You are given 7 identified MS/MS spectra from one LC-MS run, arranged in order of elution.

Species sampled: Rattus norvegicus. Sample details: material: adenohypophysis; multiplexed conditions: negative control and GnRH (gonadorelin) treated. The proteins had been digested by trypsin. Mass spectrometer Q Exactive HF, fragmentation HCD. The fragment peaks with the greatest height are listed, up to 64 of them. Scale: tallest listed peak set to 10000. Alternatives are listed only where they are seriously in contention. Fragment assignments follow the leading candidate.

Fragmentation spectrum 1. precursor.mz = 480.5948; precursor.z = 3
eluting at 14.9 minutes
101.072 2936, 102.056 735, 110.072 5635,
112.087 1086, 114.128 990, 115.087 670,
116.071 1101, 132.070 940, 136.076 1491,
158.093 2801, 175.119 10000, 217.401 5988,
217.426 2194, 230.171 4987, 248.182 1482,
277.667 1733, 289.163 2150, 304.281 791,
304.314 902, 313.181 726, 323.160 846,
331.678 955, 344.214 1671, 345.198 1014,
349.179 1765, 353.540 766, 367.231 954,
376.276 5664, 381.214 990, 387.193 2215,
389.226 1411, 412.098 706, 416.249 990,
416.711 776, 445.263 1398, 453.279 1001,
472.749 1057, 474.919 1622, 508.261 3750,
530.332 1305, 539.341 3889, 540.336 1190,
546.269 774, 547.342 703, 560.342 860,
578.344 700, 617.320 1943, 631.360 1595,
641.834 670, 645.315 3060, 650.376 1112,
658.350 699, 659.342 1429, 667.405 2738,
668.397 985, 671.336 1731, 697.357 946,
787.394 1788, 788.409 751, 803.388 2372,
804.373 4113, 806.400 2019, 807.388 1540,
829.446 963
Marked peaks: [(376.276, "y1 +K(tmt)"), (539.341, "y2 +Y"), (667.405, "y3 +Q"), (508.261, "b2 +(tmt)-YD"), (645.315, "b3 +H"), (323.160, "b3++"), (387.193, "b4++ +Q"), (650.376, "y3-NH3"), (617.320, "a3"), (474.919, "parent-NH3+++"), (101.072, "Q immonium"), (110.072, "H immonium"), (136.076, "Y immonium"), (230.171, "whole tag")]
Best match: (tmt)-YDHQQYK(tmt)
Match confidence: 98%
Calculated monoisotopic mass: 1438.7611 Da; Precursor error: +1.0 ppm; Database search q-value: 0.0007

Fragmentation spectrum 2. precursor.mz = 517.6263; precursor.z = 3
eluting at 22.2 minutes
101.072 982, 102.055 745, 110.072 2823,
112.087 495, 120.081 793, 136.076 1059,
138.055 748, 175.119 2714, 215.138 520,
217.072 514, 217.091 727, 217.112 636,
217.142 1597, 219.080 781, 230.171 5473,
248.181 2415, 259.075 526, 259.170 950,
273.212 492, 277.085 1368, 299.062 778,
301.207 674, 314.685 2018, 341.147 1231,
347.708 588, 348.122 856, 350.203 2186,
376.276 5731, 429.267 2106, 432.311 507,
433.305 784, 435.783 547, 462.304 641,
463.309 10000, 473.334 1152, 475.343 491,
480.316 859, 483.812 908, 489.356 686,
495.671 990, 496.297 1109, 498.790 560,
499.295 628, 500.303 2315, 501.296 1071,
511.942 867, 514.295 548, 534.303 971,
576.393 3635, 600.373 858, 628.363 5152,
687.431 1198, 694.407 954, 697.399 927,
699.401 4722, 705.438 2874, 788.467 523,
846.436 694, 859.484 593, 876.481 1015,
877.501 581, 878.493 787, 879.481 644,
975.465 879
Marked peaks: [(376.276, "y1 +K(tmt)"), (463.309, "y2 +S"), (576.393, "y3 +L"), (705.438, "y4 +E"), (301.207, "b1 +(tmt)-A"), (429.267, "b2 +Q"), (500.303, "b3 +A"), (628.363, "b4 +Q"), (699.401, "b5 +A"), (846.436, "b6 +M(ox)"), (687.431, "y4-H2O"), (273.212, "a1"), (496.297, "parent-CH4SO+++"), (219.080, "int. AM(ox)"), (259.075, "int. M(ox)E-H2O"), (277.085, "int. M(ox)E"), (348.122, "int. AM(ox)E"), (101.072, "Q immonium"), (102.055, "E immonium"), (230.171, "whole tag")]
Best match: (tmt)-AQAQAM(ox)ELSK(tmt)
Match confidence: 99%
Calculated monoisotopic mass: 1549.8540 Da; Precursor error: +2.0 ppm; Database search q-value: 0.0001

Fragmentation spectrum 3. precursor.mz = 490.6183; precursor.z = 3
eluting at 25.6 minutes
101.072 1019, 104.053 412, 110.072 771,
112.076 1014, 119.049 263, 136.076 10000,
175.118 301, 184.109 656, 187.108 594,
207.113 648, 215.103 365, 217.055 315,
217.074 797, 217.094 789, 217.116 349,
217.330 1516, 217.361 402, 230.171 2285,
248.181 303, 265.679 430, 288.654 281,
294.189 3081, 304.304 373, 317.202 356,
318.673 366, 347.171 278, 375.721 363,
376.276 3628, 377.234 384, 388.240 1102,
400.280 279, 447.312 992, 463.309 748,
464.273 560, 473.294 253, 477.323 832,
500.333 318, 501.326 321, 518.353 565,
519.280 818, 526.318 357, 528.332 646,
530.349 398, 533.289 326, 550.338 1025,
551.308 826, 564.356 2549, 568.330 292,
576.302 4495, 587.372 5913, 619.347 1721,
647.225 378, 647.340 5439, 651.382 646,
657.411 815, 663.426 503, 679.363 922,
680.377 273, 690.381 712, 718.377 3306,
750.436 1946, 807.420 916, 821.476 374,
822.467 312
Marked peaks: [(376.276, "y1 +K(tmt)"), (477.323, "y2 +T"), (564.356, "y3 +S"), (663.426, "y4 +V"), (464.273, "b2 +(tmt)-FS"), (551.308, "b3 +S"), (679.363, "b4 +Q"), (807.420, "b5 +Q"), (533.289, "b3-H2O"), (101.072, "Q immonium"), (230.171, "whole tag")]
Best match: (tmt)-FSSQQVSTK(tmt)
Match confidence: 99%
Calculated monoisotopic mass: 1468.8291 Da; Precursor error: +2.7 ppm; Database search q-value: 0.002

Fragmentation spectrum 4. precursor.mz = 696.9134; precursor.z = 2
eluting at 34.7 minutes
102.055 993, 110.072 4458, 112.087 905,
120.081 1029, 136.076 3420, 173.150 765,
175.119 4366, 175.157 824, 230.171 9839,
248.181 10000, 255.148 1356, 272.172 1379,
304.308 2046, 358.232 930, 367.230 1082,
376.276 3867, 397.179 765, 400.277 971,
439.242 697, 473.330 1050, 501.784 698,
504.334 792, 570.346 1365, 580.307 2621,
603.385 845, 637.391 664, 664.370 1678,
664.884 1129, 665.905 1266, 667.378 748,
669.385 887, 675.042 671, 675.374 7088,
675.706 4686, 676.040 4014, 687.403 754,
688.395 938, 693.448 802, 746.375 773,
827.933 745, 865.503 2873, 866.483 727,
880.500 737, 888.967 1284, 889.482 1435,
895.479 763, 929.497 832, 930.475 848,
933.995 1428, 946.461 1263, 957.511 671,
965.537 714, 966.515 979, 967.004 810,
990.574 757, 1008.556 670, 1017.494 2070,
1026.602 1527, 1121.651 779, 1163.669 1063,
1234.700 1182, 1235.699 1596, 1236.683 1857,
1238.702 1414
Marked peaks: [(175.119, "y1 +R"), (272.172, "y2 +P"), (1026.602, "y9"), (367.230, "b1 +(tmt)-H"), (895.479, "b6"), (1008.556, "b7 +L"), (1121.651, "b8 +L"), (255.148, "y2-NH3"), (439.242, "b6-H2O++"), (990.574, "b7-H2O"), (688.395, "parent-NH3++"), (102.055, "E immonium"), (110.072, "H immonium"), (112.087, "R-NH3 immonium"), (230.171, "whole tag")]
Best match: (tmt)-HQELASLLPR
Match confidence: 98%
Calculated monoisotopic mass: 1391.8088 Da; Precursor error: +2.5 ppm; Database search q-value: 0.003

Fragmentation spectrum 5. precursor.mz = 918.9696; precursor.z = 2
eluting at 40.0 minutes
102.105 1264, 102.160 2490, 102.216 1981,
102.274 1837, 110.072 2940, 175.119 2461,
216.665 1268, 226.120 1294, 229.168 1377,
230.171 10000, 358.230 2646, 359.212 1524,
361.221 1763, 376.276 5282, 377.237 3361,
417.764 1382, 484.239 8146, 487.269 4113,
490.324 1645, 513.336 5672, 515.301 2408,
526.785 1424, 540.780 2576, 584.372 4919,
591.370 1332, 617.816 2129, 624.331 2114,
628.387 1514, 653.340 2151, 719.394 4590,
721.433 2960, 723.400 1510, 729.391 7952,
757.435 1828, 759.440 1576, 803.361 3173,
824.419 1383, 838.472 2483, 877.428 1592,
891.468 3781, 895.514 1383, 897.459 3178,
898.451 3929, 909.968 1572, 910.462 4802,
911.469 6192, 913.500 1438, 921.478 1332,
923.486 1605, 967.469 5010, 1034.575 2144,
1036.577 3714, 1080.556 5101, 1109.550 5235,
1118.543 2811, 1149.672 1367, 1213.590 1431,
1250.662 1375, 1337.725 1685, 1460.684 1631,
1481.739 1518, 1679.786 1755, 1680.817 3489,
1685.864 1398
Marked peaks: [(175.119, "y1 +R"), (803.361, "y6"), (1118.543, "y9 +TTL"), (1460.684, "y12 +LND"), (377.237, "b1 +(tmt)-F"), (490.324, "b2 +L"), (719.394, "b4 +ND"), (921.478, "b6 +TT"), (1034.575, "b7 +L"), (1250.662, "b9-H2O"), (909.968, "parent-H2O++"), (910.462, "parent-NH3++"), (110.072, "H immonium"), (230.171, "whole tag")]
Best match: (tmt)-FLNDTTLPHSC(cam)FR
Match confidence: 99%
Calculated monoisotopic mass: 1835.9191 Da; Precursor error: +3.0 ppm; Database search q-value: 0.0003
Probably mixed in: (tmt)-AADHVEDLPGALSTLSDLHAHK(tmt), 3+, precursor 919.17. Ions: y1 376.276, b3 487.269, y2 513.336, y3 584.372, b4 624.331, y4 721.433, b5 723.400, b7 967.469, y7 1036.577, b8 1080.556

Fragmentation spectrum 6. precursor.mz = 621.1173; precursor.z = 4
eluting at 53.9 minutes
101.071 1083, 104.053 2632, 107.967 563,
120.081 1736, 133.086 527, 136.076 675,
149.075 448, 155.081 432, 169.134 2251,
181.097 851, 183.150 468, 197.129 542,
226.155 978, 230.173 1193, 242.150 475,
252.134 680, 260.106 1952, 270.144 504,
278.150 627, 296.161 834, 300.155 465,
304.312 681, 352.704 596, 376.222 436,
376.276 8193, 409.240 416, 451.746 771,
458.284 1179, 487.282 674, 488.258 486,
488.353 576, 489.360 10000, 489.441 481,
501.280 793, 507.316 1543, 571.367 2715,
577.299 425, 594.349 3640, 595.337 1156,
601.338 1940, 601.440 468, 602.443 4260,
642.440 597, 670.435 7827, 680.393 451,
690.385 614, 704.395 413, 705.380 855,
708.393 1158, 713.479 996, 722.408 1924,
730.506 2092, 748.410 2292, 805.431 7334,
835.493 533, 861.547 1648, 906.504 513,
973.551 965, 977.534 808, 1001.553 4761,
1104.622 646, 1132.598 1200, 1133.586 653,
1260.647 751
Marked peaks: [(376.276, "y1 +K(tmt)"), (507.316, "y2 +M"), (594.349, "y3 +S"), (722.408, "y4 +Q"), (835.493, "y5 +I"), (1104.622, "y8 +PTA"), (906.504, "y15++"), (458.284, "b2 +(tmt)-VE"), (571.367, "b3 +L"), (670.435, "b4 +V"), (704.395, "y4-H2O"), (705.380, "y4-NH3"), (352.704, "y4-H2O++"), (642.440, "a4"), (252.134, "int. PTA-H2O"), (270.144, "int. PTA"), (278.150, "int. PPT-H2O"), (296.161, "int. PPT"), (300.155, "int. LGE"), (101.071, "Q immonium"), (104.053, "M immonium"), (230.173, "whole tag")]
Best match: (tmt)-VELVPPTLGEIPTAIQSMK(tmt)
Match confidence: 99%
Calculated monoisotopic mass: 2480.4330 Da; Precursor error: +2.9 ppm; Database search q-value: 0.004
Probably mixed in: (tmt)-EEIFGPVMQILK(tmt), 3+, precursor 621.37. Ions: b2 488.258, y2 489.360, b3 601.338, y3 602.443, y4 730.506, b4 748.410, b5 805.431, y5 861.547, b7 1001.553, b8 1132.598, b9 1260.647

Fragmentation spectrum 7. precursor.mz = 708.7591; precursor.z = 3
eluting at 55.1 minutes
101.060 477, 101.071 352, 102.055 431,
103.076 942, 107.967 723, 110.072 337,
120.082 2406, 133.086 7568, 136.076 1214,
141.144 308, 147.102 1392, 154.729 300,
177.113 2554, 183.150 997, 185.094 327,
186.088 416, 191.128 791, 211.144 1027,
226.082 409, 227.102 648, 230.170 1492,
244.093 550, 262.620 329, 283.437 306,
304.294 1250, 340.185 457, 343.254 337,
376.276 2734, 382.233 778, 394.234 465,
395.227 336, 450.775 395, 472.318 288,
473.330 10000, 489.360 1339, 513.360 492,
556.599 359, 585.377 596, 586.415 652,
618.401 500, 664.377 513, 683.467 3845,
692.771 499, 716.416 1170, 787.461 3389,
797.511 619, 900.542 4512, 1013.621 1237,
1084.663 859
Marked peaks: [(376.276, "y1 +K(tmt)"), (473.330, "y2 +P"), (586.415, "y3 +L"), (683.467, "y4 +P"), (797.511, "y5 +N"), (343.254, "b1 +(tmt)-I"), (585.377, "b3 +EI"), (716.416, "b4 +M"), (787.461, "b5 +A"), (900.542, "b6 +L"), (1013.621, "b7 +I"), (1084.663, "b8 +A"), (183.150, "int. PL-CO"), (186.088, "int. AN"), (211.144, "int. PL"), (226.082, "int. NE-H2O"), (244.093, "int. NE"), (102.055, "E immonium"), (230.170, "whole tag")]
Best match: (tmt)-IEIMALIANENPLPK(tmt)
Match confidence: 99%
Calculated monoisotopic mass: 2123.2430 Da; Precursor error: +5.9 ppm; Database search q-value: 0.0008